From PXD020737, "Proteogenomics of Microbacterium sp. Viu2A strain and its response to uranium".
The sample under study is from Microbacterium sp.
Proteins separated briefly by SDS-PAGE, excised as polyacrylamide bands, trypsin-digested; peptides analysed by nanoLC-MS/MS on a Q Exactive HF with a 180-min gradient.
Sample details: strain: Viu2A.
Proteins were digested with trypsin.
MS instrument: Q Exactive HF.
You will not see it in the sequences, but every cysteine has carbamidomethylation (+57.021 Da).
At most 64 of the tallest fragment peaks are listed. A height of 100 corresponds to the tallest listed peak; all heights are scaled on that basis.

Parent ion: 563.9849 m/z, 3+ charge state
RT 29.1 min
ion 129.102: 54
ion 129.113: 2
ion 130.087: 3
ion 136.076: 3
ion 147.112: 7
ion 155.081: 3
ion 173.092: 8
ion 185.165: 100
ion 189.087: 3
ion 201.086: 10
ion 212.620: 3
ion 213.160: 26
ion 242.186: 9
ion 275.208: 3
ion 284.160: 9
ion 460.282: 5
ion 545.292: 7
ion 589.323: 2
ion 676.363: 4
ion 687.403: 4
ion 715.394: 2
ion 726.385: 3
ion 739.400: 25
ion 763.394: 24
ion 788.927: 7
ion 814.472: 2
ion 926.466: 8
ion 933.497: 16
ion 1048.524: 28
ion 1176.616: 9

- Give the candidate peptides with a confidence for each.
  IVSTLKDGISSENAKK
Estimated confidence: confident

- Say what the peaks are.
  129.10 y1-H2O, 130.09 y1-NH3, 147.11 y1, 185.17 a2, 189.09 int. ST, 213.16 b2, 242.19 int. LK, 275.21 y2, 460.28 y4, 589.32 y5, 676.36 y6, 739.40 y14++, 763.39 y7, 788.93 y15++, 814.47 b8, 933.50 y9, 1048.52 y10, 1176.62 y11

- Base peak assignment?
  Ion: a2. m/z: 185.165. Corresponds to the first 2 residues (IV), charge 1+, minus CO.

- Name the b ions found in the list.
  b2 and b8.

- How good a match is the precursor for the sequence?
  The theoretical value, m/z 563.9842, yields a relative error of +1.2 ppm.